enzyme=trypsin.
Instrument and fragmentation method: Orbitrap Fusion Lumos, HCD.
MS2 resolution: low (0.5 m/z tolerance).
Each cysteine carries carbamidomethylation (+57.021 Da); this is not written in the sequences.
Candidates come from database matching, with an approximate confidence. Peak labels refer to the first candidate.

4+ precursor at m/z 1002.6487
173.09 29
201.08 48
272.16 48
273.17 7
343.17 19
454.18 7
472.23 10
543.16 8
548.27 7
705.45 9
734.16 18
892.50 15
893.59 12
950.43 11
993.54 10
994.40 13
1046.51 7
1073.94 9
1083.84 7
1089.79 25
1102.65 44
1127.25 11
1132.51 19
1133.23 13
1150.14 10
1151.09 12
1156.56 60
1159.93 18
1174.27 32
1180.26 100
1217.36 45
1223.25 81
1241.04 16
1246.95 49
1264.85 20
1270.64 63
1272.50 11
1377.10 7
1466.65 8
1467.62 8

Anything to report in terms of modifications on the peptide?
No, there is none to report.

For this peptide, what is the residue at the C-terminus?
It is lysine (K).

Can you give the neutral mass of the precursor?
The value is 4006.566 Da, the product of (m/z − 1.00728) and 4.

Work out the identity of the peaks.
y5 (548.27), y12 (1272.50), y13++ +H (705.45), y14 +G (1466.65), y14++ (734.16), y17++ +SMV (892.50), y19++ +SD (993.54), y22++ +DGC (1159.93), y30+++ (1132.51), b2 +AE (201.08), b3 +A (272.16), b4 +A (343.17), b5 +E (472.23), b6 +A (543.16), b21++ (1156.56), b5-H2O (454.18), a2 (173.09), y14 13C (1467.62)

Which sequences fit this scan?
AEAAEAAEERLDCCNDGCSDSMVGHNEEASGHNGETK
Reliability: high
Other candidates: none

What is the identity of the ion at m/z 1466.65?
m/z: 1466.65 | Ion: y14 | Description: the last 14 residues (GHNEEASGHNGETK), charge 1+

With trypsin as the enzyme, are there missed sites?
Total missed: 1 (after R10).

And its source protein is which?
Hamartin (TSC1, Q92574, Homo sapiens), residues 983 to 1019.